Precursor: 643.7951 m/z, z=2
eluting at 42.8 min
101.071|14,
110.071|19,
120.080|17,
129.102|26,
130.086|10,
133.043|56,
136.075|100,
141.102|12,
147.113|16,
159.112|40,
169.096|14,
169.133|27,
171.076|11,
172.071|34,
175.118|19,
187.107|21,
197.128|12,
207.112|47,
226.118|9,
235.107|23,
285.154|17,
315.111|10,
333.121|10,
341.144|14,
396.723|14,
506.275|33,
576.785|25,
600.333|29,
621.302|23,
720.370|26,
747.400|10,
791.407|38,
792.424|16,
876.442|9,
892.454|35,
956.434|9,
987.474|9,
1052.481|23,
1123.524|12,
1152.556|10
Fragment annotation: 133.043 Imm-C(cam), 136.075 Imm-Y, 175.118 y(1)+, 207.112 a(2)+, 235.107 b(2)+, 315.111 AC(cam)T-H2O internal, 333.121 AC(cam)T internal, 506.275 y(4)+, 621.302 y(5)+, 720.370 y(6)+, 791.407 y(7)+, 892.454 y(8)+, 1052.481 y(9)+, 1123.524 y(10)+
Hits:
* YAC(cam)TAVDMISR (99%)
Modifications: carbamidomethylation on C3
Formula: C53H87N15O18S2
Calculated monoisotopic mass: 1285.5795 Da
Error: -3.0 ppm
From protein: Glycerol-3-phosphate dehydrogenase, mitochondrial (GPD2, P43304)
Protein positions: 544-554
Taxon: Homo sapiens
Neutral mass: 1285.576 Da
Order not fixed by the main ion series: M8-S10

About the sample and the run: The sample was sourced from Homo sapiens. Recorded for this sample: clinical group: rheumatoid arthritis; material: CD8+ T cells; treatment: tocilizumab; time: 4 months; method: LC-MS/MS Q Exactive. For these spectra the fragmentation method was HCD.